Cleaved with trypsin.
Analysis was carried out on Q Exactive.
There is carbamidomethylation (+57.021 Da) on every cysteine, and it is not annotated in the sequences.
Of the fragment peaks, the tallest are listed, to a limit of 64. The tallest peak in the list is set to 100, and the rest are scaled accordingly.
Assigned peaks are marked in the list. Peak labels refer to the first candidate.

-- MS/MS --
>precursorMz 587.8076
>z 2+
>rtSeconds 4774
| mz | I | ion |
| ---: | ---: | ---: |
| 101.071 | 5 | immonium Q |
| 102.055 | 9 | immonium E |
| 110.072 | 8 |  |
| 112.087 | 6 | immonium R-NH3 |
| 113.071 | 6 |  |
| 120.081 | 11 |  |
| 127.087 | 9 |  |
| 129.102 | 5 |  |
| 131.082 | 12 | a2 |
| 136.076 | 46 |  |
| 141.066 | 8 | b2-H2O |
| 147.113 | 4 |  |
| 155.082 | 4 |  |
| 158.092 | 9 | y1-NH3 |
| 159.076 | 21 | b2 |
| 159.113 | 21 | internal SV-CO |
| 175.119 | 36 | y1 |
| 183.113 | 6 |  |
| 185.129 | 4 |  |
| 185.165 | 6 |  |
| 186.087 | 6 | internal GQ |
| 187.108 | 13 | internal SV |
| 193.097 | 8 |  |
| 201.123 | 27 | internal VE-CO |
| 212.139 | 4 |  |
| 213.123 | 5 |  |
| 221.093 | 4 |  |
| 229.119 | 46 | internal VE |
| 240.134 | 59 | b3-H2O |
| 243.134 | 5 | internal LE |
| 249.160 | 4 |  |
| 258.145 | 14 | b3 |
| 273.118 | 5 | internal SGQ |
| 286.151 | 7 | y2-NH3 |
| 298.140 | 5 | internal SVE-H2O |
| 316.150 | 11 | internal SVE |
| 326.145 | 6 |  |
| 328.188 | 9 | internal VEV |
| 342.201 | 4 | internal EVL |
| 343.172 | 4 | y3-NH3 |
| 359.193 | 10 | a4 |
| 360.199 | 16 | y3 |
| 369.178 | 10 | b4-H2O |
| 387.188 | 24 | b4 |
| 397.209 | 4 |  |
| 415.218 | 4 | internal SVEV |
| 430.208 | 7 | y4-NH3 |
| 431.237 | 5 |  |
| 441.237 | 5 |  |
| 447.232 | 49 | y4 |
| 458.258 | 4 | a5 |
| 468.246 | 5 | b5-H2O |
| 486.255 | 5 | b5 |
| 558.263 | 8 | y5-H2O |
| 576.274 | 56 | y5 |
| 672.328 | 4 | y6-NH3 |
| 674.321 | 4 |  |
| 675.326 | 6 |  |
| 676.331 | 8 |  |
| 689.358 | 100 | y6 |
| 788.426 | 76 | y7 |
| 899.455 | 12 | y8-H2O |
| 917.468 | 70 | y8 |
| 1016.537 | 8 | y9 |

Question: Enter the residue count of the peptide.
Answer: Residue count: 11.

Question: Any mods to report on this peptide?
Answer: No modification to report.

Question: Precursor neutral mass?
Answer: First m/z − 1.00728, then × 2: 1173.601 Da.

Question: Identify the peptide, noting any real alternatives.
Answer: ASVEVLESGQR
How sure: secure
Lower-ranked matches: none in contention

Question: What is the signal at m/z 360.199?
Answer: The peak at m/z 360.199 is the ion y3, which here means the last 3 residues (GQR), charge 1+.

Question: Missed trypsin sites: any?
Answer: It has none.

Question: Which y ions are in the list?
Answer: y1, y3, y4, y5, y6, y7, y8 and y9.

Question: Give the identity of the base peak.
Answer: m/z 689.358 is y6: the last 6 residues (LESGQR), charge 1+.